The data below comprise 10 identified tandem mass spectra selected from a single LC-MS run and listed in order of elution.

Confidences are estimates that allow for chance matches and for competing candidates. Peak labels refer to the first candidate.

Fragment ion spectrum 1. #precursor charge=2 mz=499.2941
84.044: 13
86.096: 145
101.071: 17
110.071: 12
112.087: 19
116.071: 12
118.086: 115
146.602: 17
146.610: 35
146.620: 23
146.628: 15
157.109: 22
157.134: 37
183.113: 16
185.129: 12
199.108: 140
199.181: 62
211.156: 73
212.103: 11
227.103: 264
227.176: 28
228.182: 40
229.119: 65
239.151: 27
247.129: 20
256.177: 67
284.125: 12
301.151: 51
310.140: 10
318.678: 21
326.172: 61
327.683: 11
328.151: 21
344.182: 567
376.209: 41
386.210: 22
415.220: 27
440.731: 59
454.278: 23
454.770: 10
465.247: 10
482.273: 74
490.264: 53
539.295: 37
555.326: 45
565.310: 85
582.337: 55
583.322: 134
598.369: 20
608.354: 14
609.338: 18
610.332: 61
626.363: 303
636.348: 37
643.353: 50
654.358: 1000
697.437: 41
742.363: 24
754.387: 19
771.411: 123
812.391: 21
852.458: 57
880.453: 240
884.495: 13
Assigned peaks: 116.071: y1 +P; 301.151: y3 +AN; 643.353: y6 +RSV; 771.411: y7 +Q; 386.210: y7++; 884.495: y8 +L; 227.176: b2 +IL; 598.369: b5 +QRS; 697.437: b6 +V; 212.103: y2-H2O; 284.125: y3-NH3; 754.387: y7-NH3; 199.181: a2; 84.044: imm(Q-NH3); 86.096: imm(L/I); 101.071: imm(Q); 112.087: imm(R-NH3)
Best candidate: ILQRSVANP 90%
Calculated mass: 996.5716 Da | Precursor mass error: +2.0 ppm | Organism: Homo sapiens
Probably mixed in: RVPETAPEV (2+), giving 118.086: y1; 247.129: y2; 256.177: b2; 344.182: y3; 415.220: y4; 482.273: b4; 583.322: b5; 654.358: b6; 742.363: y7; 880.453: b8

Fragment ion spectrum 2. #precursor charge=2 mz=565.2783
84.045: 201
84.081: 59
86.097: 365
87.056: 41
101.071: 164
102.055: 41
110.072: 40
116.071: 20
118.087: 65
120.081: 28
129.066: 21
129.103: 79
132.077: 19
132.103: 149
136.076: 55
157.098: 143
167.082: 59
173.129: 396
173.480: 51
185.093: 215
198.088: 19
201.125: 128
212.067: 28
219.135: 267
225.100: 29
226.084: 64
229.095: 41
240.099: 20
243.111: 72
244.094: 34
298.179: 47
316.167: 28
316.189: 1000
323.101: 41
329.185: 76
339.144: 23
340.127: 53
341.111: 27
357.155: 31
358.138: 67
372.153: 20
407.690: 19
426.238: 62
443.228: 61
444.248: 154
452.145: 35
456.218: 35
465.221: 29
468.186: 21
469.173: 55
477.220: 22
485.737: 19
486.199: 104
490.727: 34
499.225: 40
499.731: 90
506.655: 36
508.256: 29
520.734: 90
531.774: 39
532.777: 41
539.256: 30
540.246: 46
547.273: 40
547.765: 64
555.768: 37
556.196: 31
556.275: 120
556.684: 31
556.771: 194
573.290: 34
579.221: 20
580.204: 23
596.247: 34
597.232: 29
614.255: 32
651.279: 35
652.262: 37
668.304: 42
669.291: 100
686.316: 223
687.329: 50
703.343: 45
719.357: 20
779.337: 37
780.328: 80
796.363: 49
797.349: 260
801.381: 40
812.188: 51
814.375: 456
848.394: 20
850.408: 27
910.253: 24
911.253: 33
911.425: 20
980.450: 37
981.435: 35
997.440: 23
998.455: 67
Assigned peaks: 132.103: y1 +L; 219.135: y2 +S; 316.189: y3 +P; 444.248: y4 +Q; 573.290: y5 +E; 687.329: y6 +N; 801.381: y7 +N; 201.125: b2 +SL; 329.185: b3 +Q; 443.228: b4 +N; 686.316: b6 +NE; 814.375: b7 +Q; 911.425: b8 +P; 998.455: b9 +S; 298.179: y3-H2O; 426.238: y4-H2O; 539.256: b5-H2O; 540.246: b5-NH3; 668.304: b6-H2O; 669.291: b6-NH3; 796.363: b7-H2O; 797.349: b7-NH3; 980.450: b9-H2O; 981.435: b9-NH3; 173.129: a2; 556.275: prec-H2O++; 556.771: prec-NH3++; 157.098: int PS-CO; 167.082: int PS-H2O; 185.093: int PS; 226.084: int NE-H2O; 229.095: int NN; 243.111: int QN; 244.094: int NE; 340.127: int NNE-H2O; 357.155: int QNN; 358.138: int NNE; 372.153: int NEQ; 486.199: int QNNE; 84.045: imm(E-H2O); 86.097: imm(L/I); 87.056: imm(N); 101.071: imm(Q); 102.055: imm(E)
Best candidate: SLQNNEQPSL 99%
Calculated mass: 1128.5411 Da | Precursor mass error: +0.8 ppm | Organism: Homo sapiens

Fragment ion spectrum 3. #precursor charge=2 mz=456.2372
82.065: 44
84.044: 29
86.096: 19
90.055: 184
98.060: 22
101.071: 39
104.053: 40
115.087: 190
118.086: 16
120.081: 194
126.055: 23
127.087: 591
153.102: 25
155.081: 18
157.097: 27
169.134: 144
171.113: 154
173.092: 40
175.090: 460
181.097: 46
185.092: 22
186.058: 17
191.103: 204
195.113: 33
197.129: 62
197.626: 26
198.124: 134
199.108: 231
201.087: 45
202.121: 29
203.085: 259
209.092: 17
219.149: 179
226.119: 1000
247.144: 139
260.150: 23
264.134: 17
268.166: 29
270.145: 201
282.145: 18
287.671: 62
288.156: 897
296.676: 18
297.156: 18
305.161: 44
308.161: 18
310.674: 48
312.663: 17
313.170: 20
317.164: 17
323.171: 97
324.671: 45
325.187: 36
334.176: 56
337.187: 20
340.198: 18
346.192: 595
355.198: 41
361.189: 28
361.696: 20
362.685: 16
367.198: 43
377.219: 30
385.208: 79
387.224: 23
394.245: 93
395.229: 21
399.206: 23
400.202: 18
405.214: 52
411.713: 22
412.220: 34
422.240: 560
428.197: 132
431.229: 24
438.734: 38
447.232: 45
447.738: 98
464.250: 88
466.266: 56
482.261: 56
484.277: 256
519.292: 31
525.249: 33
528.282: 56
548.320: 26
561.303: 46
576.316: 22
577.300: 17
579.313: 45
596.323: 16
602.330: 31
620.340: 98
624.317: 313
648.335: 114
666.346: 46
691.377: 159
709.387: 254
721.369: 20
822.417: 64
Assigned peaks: 90.055: y1 +A; 191.103: y2 +T; 288.156: y3 +P; 387.224: y4 +V; 484.277: y5 +P; 709.387: y7 +PQ; 203.085: b2 +AM; 428.197: b4 +PQ; 525.249: b5 +P; 624.317: b6 +V; 721.369: b7 +P; 822.417: b8 +T; 173.092: y2-H2O; 270.145: y3-H2O; 466.266: y5-H2O; 691.377: y7-H2O; 175.090: a2; 400.202: a4; 596.323: a6; 447.232: prec-H2O++; 323.171: int PQP; 325.187: int QPV; 395.229: int PVPT; 422.240: int PQPV; 519.292: int PQPVP; 620.340: int PQPVPT; 84.044: imm(Q-NH3); 101.071: imm(Q); 104.053: imm(M)
Best candidate: AMPQPVPTA 99%
Calculated mass: 910.4582 Da | Precursor mass error: +1.8 ppm | Organism: Homo sapiens
Probably mixed in: FVSPPPPTA (2+), giving 247.144: b2; 334.176: b3; 385.208: y4; 431.229: b4; 482.261: y5; 528.282: b5; 579.313: y6; 666.346: y7

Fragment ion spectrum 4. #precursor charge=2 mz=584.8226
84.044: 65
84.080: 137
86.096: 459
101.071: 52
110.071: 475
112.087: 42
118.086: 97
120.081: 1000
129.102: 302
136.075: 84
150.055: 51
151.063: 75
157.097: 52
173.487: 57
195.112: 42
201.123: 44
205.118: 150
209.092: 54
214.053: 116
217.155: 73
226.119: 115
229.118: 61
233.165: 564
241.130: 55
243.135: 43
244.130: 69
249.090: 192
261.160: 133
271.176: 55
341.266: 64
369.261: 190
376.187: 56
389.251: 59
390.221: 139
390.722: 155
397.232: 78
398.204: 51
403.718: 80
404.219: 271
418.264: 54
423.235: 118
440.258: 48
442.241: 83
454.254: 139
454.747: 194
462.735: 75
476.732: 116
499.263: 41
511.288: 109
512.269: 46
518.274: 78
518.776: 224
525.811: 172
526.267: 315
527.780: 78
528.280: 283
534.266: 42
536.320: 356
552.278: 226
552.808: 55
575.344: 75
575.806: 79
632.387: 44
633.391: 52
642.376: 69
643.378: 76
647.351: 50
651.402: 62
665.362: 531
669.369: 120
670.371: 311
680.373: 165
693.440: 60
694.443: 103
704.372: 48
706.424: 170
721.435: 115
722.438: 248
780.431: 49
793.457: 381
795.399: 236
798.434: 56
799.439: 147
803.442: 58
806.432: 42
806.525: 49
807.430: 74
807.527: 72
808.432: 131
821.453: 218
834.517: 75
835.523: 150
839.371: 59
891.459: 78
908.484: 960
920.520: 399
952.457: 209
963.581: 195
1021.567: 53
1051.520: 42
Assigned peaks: 389.251: y3 +TRI; 536.320: y4 +F; 665.362: y5 +E; 793.457: y6 +K; 397.232: y6++; 908.484: y7 +D; 454.747: y7++; 1021.567: y8 +L; 511.288: y8++; 261.160: b2 +FL; 376.187: b3 +D; 271.176: y2-NH3; 647.351: y5-H2O; 891.459: y7-NH3; 244.130: b4-NH3++; 233.165: a2; 534.266: int EFTR; 84.044: imm(E-H2O); 84.080: imm(K-NH3); 86.096: imm(L/I); 112.087: imm(R-NH3); 120.081: imm(F)
Best candidate: FLDKEFTRI 99%
Calculated mass: 1167.6288 Da | Precursor mass error: +1.6 ppm | Organism: Homo sapiens
Probably mixed in: RVLPPSALQSV (2+), giving 118.086: y1; 205.118: y2; 369.261: b3; 721.435: b7; 798.434: y8; 834.517: b8

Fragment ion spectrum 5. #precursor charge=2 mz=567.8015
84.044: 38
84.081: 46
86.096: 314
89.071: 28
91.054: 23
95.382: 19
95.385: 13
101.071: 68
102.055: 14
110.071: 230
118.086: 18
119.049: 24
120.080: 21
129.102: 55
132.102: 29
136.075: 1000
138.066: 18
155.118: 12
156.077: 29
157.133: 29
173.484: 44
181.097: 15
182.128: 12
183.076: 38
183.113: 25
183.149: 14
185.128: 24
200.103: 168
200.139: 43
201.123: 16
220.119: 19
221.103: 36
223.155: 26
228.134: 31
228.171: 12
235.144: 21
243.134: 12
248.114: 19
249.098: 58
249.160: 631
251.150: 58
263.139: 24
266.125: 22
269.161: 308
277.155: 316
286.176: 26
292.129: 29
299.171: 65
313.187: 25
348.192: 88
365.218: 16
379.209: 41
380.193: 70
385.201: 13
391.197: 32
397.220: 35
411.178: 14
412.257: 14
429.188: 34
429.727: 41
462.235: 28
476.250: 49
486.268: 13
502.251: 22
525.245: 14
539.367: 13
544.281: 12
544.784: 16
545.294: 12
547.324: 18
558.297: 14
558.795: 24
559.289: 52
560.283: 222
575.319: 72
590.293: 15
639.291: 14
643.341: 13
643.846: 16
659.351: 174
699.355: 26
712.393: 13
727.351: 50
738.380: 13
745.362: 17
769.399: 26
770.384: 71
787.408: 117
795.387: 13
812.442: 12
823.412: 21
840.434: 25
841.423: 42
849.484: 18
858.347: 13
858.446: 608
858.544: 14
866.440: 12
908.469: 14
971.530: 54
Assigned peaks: 132.102: y1 +L; 269.161: y2 +H; 397.220: y3 +Q; 560.283: y4 +Y; 659.351: y5 +V; 787.408: y6 +Q; 858.446: y7 +A; 429.727: y7++; 971.530: y8 +L; 486.268: y8++; 277.155: b2 +YL; 348.192: b3 +A; 476.250: b4 +Q; 575.319: b5 +V; 738.380: b6 +Y; 866.440: b7 +Q; 502.251: b8++ +H; 251.150: y2-H2O; 379.209: y3-H2O; 380.193: y3-NH3; 770.384: y6-NH3; 841.423: y7-NH3; 558.297: b5-NH3; 249.160: a2; 547.324: a5; 558.795: prec-H2O++; 559.289: prec-NH3++; 157.133: int LA-CO; 185.128: int LA; 200.103: int AQ; 200.139: int QV-CO; 228.134: int QV; 235.144: int VY-CO; 263.139: int VY; 266.125: int QH; 292.129: int YQ; 299.171: int AQV; 313.187: int LAQ; 391.197: int QVY; 412.257: int LAQV; 429.188: int YQH; 462.235: int AQVY; 84.044: imm(Q-NH3); 86.096: imm(L/I); 101.071: imm(Q); 110.071: imm(H); 136.075: imm(Y)
Best candidate: YLAQVYQHL 99%
Calculated mass: 1133.5869 Da | Precursor mass error: +1.3 ppm | Organism: Homo sapiens

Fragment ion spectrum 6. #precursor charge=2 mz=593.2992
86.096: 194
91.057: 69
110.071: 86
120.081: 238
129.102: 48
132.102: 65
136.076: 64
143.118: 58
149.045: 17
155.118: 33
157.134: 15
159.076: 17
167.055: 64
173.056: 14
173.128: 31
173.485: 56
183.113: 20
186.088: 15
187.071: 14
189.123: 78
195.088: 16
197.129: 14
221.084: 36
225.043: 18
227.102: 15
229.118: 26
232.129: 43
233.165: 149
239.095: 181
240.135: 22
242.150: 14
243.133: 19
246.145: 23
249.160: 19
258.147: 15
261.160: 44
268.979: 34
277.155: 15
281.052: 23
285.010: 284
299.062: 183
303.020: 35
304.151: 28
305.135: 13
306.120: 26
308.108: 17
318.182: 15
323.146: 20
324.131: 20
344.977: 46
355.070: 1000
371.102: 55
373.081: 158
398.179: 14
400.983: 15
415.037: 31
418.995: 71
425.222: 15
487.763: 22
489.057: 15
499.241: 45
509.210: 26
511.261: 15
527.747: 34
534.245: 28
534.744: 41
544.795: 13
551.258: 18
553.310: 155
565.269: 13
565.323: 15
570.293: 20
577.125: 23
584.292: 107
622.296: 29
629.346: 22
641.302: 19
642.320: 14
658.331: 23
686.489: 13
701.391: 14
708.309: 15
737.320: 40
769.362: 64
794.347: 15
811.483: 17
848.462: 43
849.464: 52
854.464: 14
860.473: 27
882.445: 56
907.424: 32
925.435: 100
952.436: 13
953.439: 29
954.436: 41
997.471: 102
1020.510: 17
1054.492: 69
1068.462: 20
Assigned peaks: 132.102: y1 +L; 189.123: y2 +G; 304.151: y3 +D; 925.435: y9; 261.160: b2 +FL; 318.182: b3 +G; 641.302: b6 +EHG; 769.362: b7 +Q; 882.445: b8 +L; 997.471: b9 +D; 499.241: b9++; 1054.492: b10 +G; 527.747: b10++; 907.424: y9-H2O; 1020.510: y10-H2O; 233.165: a2; 306.120: int GEH-H2O; 323.146: int HGQ; 324.131: int GEH; 86.096: imm(L/I); 110.071: imm(H); 120.081: imm(F)
Best candidate: FLGEHGQLDGL 99%
Calculated mass: 1184.5826 Da | Precursor mass error: +1.1 ppm | Organism: Homo sapiens

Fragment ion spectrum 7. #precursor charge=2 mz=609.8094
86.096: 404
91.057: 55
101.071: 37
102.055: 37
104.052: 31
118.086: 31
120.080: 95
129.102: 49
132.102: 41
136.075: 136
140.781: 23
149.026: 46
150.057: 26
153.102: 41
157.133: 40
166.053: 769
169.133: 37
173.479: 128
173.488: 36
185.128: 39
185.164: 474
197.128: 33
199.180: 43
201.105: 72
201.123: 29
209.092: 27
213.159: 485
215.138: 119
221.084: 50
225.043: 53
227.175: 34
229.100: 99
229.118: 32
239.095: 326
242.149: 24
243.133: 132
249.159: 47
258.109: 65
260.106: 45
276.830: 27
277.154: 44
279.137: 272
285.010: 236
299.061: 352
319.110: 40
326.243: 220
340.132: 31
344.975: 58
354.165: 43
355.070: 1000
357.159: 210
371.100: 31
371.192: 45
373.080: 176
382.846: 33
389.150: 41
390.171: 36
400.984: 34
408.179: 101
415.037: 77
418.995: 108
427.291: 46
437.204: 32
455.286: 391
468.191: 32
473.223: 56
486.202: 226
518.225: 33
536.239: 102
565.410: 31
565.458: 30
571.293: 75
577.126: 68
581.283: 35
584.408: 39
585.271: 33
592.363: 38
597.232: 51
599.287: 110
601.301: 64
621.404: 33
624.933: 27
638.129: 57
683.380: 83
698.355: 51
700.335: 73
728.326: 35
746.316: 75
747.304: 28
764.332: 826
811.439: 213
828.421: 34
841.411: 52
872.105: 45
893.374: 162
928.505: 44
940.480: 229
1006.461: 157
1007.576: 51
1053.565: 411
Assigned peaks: 166.053: y1 +M(ox); 279.137: y2 +L; 408.179: y3 +E; 536.239: y4 +Q; 764.332: y6 +PM; 893.374: y7 +E; 1006.461: y8 +L; 213.159: b2 +VI; 326.243: b3 +L; 455.286: b4 +E; 683.380: b6 +PM; 811.439: b7 +Q; 940.480: b8 +E; 1053.565: b9 +L; 215.138: y2-CH4SO; 390.171: y3-H2O; 518.225: y4-H2O; 700.335: y6-CH4SO; 746.316: y6-H2O; 747.304: y6-NH3; 185.164: a2; 427.291: a4; 601.301: prec-NH3++; 199.180: int IL-CO; 201.105: int PM-CO; 227.175: int IL; 229.100: int PM; 243.133: int LE; 258.109: int QE; 260.106: int MQ; 357.159: int PMQ; 371.192: int QEL; 389.150: int MQE; 486.202: int EPMQ; 599.287: int PMQEL; 86.096: imm(L/I); 101.071: imm(Q); 102.055: imm(E); 104.052: imm(M)
Best candidate: VILEPMQELM(ox) 99%
Calculated mass: 1217.6036 Da | Precursor mass error: +0.5 ppm

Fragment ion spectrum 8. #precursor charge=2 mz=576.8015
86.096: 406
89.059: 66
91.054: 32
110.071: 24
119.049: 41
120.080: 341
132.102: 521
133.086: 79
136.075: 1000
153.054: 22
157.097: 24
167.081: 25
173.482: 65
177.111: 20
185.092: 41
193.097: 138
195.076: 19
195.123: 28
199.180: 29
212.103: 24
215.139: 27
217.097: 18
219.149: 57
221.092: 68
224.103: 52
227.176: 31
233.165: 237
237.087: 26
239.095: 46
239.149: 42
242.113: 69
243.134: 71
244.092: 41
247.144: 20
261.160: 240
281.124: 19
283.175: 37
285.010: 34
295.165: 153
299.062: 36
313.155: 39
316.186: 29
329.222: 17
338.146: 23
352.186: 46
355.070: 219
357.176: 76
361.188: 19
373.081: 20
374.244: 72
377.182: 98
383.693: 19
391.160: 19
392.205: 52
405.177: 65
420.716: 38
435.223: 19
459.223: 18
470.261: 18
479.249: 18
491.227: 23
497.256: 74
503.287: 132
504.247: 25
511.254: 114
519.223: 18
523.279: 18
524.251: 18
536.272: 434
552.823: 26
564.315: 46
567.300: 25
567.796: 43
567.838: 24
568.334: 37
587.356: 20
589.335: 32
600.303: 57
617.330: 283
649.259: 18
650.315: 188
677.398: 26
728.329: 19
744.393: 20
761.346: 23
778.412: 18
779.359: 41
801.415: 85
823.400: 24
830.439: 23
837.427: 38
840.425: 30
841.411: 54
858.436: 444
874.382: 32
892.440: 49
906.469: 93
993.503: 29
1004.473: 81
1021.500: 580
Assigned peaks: 132.102: y1 +L; 295.165: y2 +Y; 352.186: y3 +G; 536.272: y5 +PS; 650.315: y6 +N; 779.359: y7 +E; 892.440: y8 +L; 261.160: b2 +FL; 374.244: b3 +L; 503.287: b4 +E; 617.330: b5 +N; 801.415: b7 +PS; 858.436: b8 +G; 1021.500: b9 +Y; 761.346: y7-H2O; 600.303: b5-NH3; 840.425: b8-H2O; 841.411: b8-NH3; 1004.473: b9-NH3; 233.165: a2; 589.335: a5; 830.439: a8; 993.503: a9; 567.796: prec-H2O++; 157.097: int PS-CO; 167.081: int PS-H2O; 185.092: int PS; 193.097: int GY-CO; 199.180: int LL-CO; 212.103: int NP; 215.139: int LE-CO; 221.092: int GY; 224.103: int PSG-H2O; 227.176: int LL; 242.113: int PSG; 243.134: int LE; 244.092: int EN; 357.176: int LEN; 405.177: int PSGY; 470.261: int LLEN; 86.096: imm(L/I); 120.080: imm(F); 136.075: imm(Y)
Best candidate: FLLENPSGYL 99%
Calculated mass: 1151.5863 Da | Precursor mass error: +1.9 ppm | Organism: Homo sapiens

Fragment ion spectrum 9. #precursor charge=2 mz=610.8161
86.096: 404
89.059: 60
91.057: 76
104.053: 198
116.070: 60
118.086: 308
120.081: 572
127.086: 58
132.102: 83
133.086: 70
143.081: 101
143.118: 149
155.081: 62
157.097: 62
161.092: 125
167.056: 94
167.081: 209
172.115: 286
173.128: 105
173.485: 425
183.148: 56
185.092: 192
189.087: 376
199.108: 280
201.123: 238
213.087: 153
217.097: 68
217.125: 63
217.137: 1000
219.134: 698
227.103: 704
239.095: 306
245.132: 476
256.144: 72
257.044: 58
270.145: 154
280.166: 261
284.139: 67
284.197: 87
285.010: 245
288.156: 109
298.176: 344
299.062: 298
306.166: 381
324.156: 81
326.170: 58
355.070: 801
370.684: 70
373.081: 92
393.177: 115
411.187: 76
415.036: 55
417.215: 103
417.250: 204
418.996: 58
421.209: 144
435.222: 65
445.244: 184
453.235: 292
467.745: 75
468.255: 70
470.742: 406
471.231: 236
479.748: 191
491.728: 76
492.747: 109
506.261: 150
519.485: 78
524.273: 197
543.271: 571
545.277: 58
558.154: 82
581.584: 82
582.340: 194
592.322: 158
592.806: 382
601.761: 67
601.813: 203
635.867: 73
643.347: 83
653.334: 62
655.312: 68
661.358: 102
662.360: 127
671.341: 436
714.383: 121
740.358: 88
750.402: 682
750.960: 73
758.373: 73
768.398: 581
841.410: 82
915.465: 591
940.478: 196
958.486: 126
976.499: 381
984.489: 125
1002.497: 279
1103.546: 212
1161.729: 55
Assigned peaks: 118.086: y1 +V; 219.134: y2 +T; 306.166: y3 +S; 453.235: y4 +F; 750.402: y7 +PSL; 976.499: y9 +PE; 245.132: b2 +ML; 471.231: b4 +PE; 655.312: b6 +PS; 768.398: b7 +L; 915.465: b8 +F; 1002.497: b9 +S; 1103.546: b10 +T; 201.123: y2-H2O; 288.156: y3-H2O; 435.222: y4-H2O; 958.486: y9-H2O; 984.489: b9-H2O; 217.137: a2; 601.813: prec-H2O++; 280.166: int PSL-H2O; 298.176: int PSL; 324.156: int PEP; 411.187: int PEPS; 445.244: int PSLF; 524.273: int PEPSL; 671.341: int PEPSLF; 86.096: imm(L/I); 104.053: imm(M); 120.081: imm(F)
Best candidate: MLPEPSLFSTV 99%
Calculated mass: 1219.6159 Da | Precursor mass error: +1.5 ppm | Organism: Homo sapiens

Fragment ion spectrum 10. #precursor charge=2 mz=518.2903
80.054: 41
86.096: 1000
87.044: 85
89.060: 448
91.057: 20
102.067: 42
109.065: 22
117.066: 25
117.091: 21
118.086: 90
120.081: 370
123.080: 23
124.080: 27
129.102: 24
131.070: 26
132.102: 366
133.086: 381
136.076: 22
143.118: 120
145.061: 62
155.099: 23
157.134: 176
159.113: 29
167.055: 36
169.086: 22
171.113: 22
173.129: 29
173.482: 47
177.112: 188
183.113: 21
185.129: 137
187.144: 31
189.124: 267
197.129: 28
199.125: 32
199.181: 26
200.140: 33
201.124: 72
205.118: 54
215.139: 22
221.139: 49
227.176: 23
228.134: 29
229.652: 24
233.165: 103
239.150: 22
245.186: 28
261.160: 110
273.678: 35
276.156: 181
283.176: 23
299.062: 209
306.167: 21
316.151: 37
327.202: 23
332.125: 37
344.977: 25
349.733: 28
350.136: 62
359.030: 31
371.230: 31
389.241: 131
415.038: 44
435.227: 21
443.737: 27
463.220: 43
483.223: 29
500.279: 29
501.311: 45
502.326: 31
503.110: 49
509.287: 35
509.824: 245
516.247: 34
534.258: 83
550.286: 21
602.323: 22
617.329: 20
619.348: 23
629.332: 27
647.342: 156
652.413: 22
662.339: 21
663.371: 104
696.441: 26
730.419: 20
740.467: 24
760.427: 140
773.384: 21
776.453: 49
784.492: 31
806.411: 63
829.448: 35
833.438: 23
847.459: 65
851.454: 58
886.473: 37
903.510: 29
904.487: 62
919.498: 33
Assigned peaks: 132.102: y1 +L; 189.124: y2 +G; 276.156: y3 +S; 389.241: y4 +L; 502.326: y5 +I; 851.454: y8 +FSD; 185.129: b2 +AL; 534.258: b5 +FSD; 647.342: b6 +I; 760.427: b7 +L; 847.459: b8 +S; 904.487: b9 +G; 171.113: y2-H2O; 371.230: y4-H2O; 833.438: y8-H2O; 516.247: b5-H2O; 629.332: b6-H2O; 829.448: b8-H2O; 886.473: b9-H2O; 157.134: a2; 619.348: a6; 509.287: prec-H2O++; 117.066: int SG-CO; 145.061: int SG; 173.129: int LS-CO; 183.113: int LS-H2O; 199.181: int IL-CO; 201.124: int LS; 227.176: int IL; 233.165: int LF-CO; 261.160: int LF; 316.151: int SDI; 332.125: int FSD-H2O; 350.136: int FSD; 463.220: int LFSD; 86.096: imm(L/I); 120.081: imm(F)
Best candidate: ALFSDILSGL 99%
Calculated mass: 1034.5648 Da | Precursor mass error: +1.2 ppm | Organism: Homo sapiens

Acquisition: The sample is from Homo sapiens. No protease was added before measurement. The spectra come from Orbitrap Fusion, and fragmentation was by HCD.